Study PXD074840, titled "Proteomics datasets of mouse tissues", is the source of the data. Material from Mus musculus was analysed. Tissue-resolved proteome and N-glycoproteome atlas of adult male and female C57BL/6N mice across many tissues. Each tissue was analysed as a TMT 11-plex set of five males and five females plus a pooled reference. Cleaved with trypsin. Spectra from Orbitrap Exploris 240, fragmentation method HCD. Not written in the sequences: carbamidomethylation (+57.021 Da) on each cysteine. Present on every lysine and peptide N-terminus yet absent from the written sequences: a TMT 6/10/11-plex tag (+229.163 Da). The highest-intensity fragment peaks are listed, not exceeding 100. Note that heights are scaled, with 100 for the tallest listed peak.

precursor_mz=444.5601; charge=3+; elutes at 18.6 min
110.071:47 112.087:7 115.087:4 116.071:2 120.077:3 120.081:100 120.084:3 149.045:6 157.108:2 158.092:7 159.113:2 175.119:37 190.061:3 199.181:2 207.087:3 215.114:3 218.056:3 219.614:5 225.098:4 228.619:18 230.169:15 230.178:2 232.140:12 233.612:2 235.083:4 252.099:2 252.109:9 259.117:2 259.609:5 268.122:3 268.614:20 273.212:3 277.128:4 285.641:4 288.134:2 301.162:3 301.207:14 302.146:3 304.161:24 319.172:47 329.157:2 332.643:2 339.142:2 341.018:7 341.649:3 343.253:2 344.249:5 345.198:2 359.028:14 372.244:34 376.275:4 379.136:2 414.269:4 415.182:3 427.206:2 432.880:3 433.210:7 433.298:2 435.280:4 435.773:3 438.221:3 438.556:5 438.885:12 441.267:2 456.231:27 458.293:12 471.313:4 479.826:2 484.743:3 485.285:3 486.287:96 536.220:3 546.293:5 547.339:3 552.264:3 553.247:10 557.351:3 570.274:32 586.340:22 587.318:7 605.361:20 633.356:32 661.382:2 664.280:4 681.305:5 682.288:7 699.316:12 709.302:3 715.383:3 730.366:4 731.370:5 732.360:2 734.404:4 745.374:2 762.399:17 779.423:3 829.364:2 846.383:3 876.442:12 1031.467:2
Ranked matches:
#1 AANFENHSGR (prob. 99%)
Modified residues: only the fixed ones
Chemical formula: C53[13C]4H87N18[15N]O18
Precursor error: +0.3 ppm
Matched intensity: 75%
Backbone bonds with an ion: 9 of 9
Observed mass: 1330.658 Da
Order taken from the database: none
Marked peaks:
| m/z | ion |
|---|---|
| 120.081 | immonium F |
| 486.287 | b3 |
| 110.071 | immonium H |
| 319.172 | y3 |
| 175.119 | y1 |
| 372.244 | b2 |
| 570.274 | y5 |
| 633.356 | b4 |
| 456.231 | y4 |
| 605.361 | a4 |
| 228.619 | y4 2+ |
| 762.399 | b5 |
| 230.169 | whole tag |
| 301.207 | b1 |
| 458.293 | a3 |
| 699.316 | y6 |
| 438.885 | prec-NH3 3+ |
| 232.140 | y2 |
| 876.442 | b6 |
| 553.247 | y5-NH3 |
| 252.109 | NH internal |
| 682.288 | y6-NH3 |
| 158.092 | y1-NH3 |
| 112.087 | immonium R-NH3 |
| 681.305 | y6-H2O |
| 344.249 | a2 |
| 219.614 | y4-H2O 2+ |
| 438.556 | prec-H2O 3+ |
| 277.128 | y5-NH3 2+ |
| 734.404 | a5 |
| 225.098 | HS internal |
| 285.641 | y5 2+ |
| 438.221 | y4-H2O |
| 207.087 | HS-H2O internal |
| 846.383 | y7 |
| 341.649 | y6-NH3 2+ |
| 301.162 | y3-H2O |
| 552.264 | y5-H2O |
| 302.146 | y3-NH3 |
| 273.212 | a1 |
| 415.182 | y7-NH3 2+ |
| 215.114 | y2-NH3 |
| 157.108 | y1-H2O |
| 1031.467 | y9 |
| 829.364 | y7-NH3 |
| 339.142 | NHS internal |
| 745.374 | b5-NH3 |